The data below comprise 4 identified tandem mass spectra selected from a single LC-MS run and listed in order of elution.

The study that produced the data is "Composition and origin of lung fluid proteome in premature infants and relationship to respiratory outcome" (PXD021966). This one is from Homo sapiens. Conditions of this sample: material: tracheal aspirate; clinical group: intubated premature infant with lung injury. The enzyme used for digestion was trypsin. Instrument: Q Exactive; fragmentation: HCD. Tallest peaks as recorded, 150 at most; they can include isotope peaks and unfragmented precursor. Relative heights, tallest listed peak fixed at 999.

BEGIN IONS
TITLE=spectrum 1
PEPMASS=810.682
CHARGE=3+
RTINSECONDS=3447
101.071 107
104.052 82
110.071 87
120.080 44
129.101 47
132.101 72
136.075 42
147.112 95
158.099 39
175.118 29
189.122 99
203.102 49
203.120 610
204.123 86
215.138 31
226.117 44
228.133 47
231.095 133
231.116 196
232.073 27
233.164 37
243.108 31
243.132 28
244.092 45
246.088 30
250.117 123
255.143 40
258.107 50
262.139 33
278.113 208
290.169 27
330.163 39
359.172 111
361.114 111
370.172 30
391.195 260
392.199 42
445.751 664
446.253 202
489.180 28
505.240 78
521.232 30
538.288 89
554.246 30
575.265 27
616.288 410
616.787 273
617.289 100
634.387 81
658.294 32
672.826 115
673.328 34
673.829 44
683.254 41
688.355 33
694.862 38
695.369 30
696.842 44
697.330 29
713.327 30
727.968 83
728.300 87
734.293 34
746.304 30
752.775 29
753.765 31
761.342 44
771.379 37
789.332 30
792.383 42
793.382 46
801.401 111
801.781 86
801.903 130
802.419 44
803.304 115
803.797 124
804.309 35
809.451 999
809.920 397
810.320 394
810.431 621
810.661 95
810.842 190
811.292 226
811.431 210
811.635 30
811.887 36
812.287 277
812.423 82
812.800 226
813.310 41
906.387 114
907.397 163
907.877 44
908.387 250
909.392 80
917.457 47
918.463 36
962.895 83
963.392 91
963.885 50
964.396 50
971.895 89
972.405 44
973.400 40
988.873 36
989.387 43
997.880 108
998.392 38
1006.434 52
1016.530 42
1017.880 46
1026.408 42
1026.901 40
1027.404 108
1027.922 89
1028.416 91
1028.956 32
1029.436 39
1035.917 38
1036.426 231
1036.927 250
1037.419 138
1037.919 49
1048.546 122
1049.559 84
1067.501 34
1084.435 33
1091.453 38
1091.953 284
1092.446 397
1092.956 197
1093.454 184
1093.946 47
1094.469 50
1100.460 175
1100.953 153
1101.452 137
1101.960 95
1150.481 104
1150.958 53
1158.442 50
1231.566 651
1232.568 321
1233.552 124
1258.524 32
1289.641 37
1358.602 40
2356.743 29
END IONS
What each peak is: 132.10 = y1 +I; 189.12 = y2 +G; 290.17 = y3 +T; 521.23 = y5 +C[Carbamidomethyl]A; 658.29 = y6 +H; 771.38 = y7 +L; 907.88 = y15^2; 971.90 = y16^2 +Q; 1036.43 = y17^2 +E; 1100.46 = y18^2 +Q; 231.12 = b2 +MV; 359.17 = b3 +Q; 962.90 = y16-18^2; 1027.92 = y17-17^2; 1091.45 = y18-18^2; 1091.95 = y18-17^2; 1026.41 = b16-18^2; 203.12 = a2; 101.07 = imm. Q; 104.05 = imm. M; 110.07 = imm. H; 204.12 = a2 M+1; 963.39 = y16-18^2 M+1; 963.89 = y16-18^2 M+2; 972.41 = y16^2 M+1; 1026.90 = b16-18^2 M+1; 1028.42 = y17-17^2 M+1; 1036.93 = y17^2 M+1; 1092.45 = y18-17^2 M+1; 1092.96 = y18-17^2 M+2; 1093.45 = y18-17^2 M+3; 1100.95 = y18^2 M+1; 1101.45 = y18^2 M+2; 1101.96 = y18^2 M+3
Possible peptides:
  MVQEQC[Carbamidomethyl]C[Carbamidomethyl]HSQLEELHC[Carbamidomethyl]ATGI, highly likely, 90%
Calculated mass: 2429.0232 Da; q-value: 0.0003; Organism: Homo sapiens; Specificity: one end was not made by the enzyme

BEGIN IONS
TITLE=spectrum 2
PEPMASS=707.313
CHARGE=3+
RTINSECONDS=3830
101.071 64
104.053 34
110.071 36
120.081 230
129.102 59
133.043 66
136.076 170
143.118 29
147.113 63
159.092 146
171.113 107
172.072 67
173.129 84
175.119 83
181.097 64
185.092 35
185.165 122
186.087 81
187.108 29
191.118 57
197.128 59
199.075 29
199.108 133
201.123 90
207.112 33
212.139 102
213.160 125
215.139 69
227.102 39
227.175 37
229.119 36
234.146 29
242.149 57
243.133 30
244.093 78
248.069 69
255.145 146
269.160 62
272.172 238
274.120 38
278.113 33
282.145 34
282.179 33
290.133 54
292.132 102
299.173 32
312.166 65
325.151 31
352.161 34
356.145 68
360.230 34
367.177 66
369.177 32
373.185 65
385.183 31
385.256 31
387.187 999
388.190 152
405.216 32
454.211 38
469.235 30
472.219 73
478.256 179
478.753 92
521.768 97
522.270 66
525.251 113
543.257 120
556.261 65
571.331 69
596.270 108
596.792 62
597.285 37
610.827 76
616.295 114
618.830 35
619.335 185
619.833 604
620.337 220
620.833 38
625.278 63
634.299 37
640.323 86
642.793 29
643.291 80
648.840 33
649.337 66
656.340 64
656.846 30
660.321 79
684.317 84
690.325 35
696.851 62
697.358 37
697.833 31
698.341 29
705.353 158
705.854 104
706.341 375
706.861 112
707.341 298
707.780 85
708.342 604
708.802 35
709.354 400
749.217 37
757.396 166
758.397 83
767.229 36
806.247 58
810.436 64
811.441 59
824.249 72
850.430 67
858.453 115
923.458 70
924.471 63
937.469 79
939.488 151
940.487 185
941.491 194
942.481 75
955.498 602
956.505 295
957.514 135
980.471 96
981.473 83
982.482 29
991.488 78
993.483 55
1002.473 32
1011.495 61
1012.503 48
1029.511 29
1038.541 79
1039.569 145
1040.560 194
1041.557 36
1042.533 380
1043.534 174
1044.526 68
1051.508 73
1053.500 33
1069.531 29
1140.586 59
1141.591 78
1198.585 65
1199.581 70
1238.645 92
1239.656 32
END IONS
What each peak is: 175.12 = y1 +R; 272.17 = y2 +P; 385.26 = y3 +L; 571.33 = y4 +W; 757.40 = y6 +GE; 858.45 = y7 +T; 955.50 = y8 +P; 478.26 = y8^2; 1042.53 = y9 +S; 521.77 = y9^2; 248.07 = b2 +C[Carbamidomethyl]S; 767.23 = b7; 824.25 = b8 +G; 255.15 = y2-17; 937.47 = y8-18; 749.22 = b7-18; 806.25 = b8-18; 133.04 = a1; 104.05 = imm. M; 159.09 = imm. W; 478.75 = y8^2 M+1; 522.27 = y9^2 M+1; 758.40 = y6 M+1; 956.51 = y8 M+1; 957.51 = y8 M+2; 1043.53 = y9 M+1
Possible peptides:
  C[Carbamidomethyl]SMDDSAGPRSPTGEWLPR selected as M+1, highly likely, 90%
Calculated mass: 2117.9259 Da; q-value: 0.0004; Organism: Homo sapiens

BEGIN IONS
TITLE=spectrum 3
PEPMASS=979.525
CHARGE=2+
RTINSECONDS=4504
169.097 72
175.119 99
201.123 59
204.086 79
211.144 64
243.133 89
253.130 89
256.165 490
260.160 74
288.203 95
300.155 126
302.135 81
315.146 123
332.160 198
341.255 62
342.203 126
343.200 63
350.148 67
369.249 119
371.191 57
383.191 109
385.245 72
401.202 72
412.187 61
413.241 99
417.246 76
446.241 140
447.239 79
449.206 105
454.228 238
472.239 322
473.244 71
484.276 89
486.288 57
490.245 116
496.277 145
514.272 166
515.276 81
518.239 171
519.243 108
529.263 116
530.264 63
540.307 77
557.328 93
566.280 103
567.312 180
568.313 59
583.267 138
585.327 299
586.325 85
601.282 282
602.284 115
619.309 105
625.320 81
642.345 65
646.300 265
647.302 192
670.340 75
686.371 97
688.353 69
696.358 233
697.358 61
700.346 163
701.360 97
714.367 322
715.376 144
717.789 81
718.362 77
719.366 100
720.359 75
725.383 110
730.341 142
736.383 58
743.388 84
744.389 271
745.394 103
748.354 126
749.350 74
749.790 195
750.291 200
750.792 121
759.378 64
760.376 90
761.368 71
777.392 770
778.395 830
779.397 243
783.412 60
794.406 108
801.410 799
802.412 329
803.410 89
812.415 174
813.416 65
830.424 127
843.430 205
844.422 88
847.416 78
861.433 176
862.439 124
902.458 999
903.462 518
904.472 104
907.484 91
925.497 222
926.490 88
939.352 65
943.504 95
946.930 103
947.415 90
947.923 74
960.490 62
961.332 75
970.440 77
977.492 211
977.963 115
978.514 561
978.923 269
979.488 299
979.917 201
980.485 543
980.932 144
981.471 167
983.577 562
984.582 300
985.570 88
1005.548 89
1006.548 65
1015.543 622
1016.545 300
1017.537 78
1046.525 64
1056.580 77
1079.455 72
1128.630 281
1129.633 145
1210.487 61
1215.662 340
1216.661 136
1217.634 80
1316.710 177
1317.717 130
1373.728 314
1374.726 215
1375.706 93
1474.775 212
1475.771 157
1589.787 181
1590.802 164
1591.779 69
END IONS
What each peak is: 175.12 = y1 +R; 288.20 = y2 +I; 417.25 = y3 +E; 744.39 = y6 +PTE; 801.41 = y7 +G; 902.46 = y8 +T; 1015.54 = y9 +I; 1128.63 = y10 +L; 1215.66 = y11 +S; 1316.71 = y12 +T; 1373.73 = y13 +G; 1474.78 = y14 +T; 1589.79 = y15 +D; 256.17 = b3 +AAI; 369.25 = b4 +L; 484.28 = b5 +D; 585.33 = b6 +T; 642.35 = b7 +G; 743.39 = b8 +T; 830.42 = b9 +S; 943.50 = b10 +L; 529.26 = y4-17; 843.43 = y16-17^2; 567.31 = b6-18; 725.38 = b8-18; 812.42 = b9-18; 925.50 = b10-18; 341.26 = a4; 557.33 = a6; 342.20 = internal ILD; 385.25 = internal LITG; 413.24 = internal AILD; 530.26 = y4-17 M+1; 568.31 = b6-18 M+1; 586.33 = b6 M+1; 745.39 = y6 M+1; 802.41 = y7 M+1; 803.41 = y7 M+2; 813.42 = b9-18 M+1; 903.46 = y8 M+1; 904.47 = y8 M+2; 1016.55 = y9 M+1; 1129.63 = y10 M+1; 1216.66 = y11 M+1; 1317.72 = y12 M+1; 1374.73 = y13 M+1; 1475.77 = y14 M+1; 1590.80 = y15 M+1
Possible peptides:
  AAILDTGTSLITGPTEEIR, almost certain, 99%
Calculated mass: 1957.0368 Da; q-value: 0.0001; Organism: Homo sapiens; Specificity: one end was not made by the enzyme

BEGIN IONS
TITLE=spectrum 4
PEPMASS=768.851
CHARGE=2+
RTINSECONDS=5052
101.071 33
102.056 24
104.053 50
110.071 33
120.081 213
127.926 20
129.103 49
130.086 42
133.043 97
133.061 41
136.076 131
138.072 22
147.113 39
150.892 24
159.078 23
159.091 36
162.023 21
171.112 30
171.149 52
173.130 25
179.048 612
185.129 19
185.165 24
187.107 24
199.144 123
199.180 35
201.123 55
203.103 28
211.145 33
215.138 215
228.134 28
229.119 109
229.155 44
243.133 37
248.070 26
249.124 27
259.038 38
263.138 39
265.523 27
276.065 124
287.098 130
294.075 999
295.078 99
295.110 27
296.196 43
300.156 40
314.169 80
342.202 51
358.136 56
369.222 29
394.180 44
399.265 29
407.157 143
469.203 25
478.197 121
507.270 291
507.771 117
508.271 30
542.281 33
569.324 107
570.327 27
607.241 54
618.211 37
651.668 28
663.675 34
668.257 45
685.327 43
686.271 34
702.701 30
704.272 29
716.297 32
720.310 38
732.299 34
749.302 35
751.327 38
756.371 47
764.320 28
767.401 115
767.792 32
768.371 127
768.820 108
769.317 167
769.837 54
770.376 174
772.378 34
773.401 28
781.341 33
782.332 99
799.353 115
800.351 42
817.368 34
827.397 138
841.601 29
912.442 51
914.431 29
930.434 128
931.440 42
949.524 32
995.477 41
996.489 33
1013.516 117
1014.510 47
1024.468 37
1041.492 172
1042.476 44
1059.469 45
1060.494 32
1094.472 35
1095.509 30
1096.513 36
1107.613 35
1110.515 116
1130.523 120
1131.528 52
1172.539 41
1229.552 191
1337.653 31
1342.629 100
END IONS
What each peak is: 179.05 = y1 +C[Carbamidomethyl]; 294.08 = y2 +D; 407.16 = y3 +L; 478.20 = y4 +A; 607.24 = y5 +E; 287.10 = b3 +DGN; 358.14 = b4 +A; 817.37 = b9; 1130.52 = b12 +LEA; 276.07 = y2-18; 686.27 = b8-18; 799.35 = b9-18; 912.44 = b10-18; 1041.49 = b11-18; 1042.48 = b11-17; 159.08 = internal AS; 185.13 = internal AL; 201.12 = internal LD-28; 203.10 = internal TT; 215.14 = internal TL; 229.12 = internal LD; 243.13 = internal LE; 300.16 = internal ALD; 314.17 = internal LEA; 102.06 = imm. E; 133.04 = imm. C(cam); 295.08 = y2 M+1; 800.35 = b9-18 M+1; 1131.53 = b12 M+1
Possible peptides:
  DGNASGTTLLEALDC[Carbamidomethyl], almost certain, 99%
Calculated mass: 1535.6774 Da; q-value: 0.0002; Specificity: one end was not made by the enzyme